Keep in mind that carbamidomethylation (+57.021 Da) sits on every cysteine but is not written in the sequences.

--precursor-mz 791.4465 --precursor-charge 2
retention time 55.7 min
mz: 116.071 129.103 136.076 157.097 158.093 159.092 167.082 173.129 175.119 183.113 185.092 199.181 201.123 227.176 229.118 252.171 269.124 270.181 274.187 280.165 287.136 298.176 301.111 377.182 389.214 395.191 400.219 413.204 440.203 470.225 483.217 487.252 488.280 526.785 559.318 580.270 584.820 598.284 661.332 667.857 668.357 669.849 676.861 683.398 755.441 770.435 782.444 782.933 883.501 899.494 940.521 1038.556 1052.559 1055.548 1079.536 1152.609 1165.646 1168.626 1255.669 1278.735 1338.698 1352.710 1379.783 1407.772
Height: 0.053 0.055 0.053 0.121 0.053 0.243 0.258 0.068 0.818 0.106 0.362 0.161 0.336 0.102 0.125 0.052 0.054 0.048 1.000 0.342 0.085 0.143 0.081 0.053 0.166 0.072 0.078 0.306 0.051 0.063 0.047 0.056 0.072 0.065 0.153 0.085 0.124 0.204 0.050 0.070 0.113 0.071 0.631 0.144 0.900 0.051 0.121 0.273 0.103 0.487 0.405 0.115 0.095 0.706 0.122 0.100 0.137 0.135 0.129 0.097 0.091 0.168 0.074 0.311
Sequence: ILWNRPNSALLER - 0.99
Modifications: none; Formula: C71H116N22O19; Intensity explained: 30%; Backbone bonds with an ion: 6 of 12; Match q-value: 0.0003; Species: Myxococcus xanthus; Measured neutral mass: 1580.878 Da; Order not shown by the fragments: W3-R5, P6-A9
Ions assigned: 158.093 (y(1)-NH3), 159.092 (immonium W), 175.119 (y(1)), 199.181 (a(2)), 227.176 (b(2)), 287.136 (y(2)-NH3), 400.219 (y(3)-NH3), 526.785 (b(9)^2+), 669.849 (y(11)-NH3^2+), 683.398 (b(5)), 782.444 (prec-H2O^2+), 782.933 (prec-NH3^2+), 899.494 (y(8)), 1052.559 (b(9)), 1152.609 (y(10)-NH3), 1165.646 (b(10)), 1278.735 (b(11)), 1338.698 (y(11)-NH3), 1379.783 (a(12)), 1407.772 (b(12))
Likely interfering peptide: EVPSLDGQPVAVDVR [z=2] - 229.118 (b(2)), 274.187 (y(2)), 389.214 (y(3)), 413.204 (b(4)), 488.280 (y(4)), 559.318 (y(5)), 755.441 (y(7)), 883.501 (y(8)), 940.521 (y(9)), 1055.548 (y(10)), 1168.626 (y(11)), 1255.669 (y(12)), 1352.710 (y(13))

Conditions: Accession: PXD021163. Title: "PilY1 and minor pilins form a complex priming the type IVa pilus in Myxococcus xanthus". Sample organism: Myxococcus xanthus DK 1622. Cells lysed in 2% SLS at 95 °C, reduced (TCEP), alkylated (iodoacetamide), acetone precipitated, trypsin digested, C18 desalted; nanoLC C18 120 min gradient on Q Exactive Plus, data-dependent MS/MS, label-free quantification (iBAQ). Sample details: strain: DK1622 derivative. Proteins were digested with trypsin.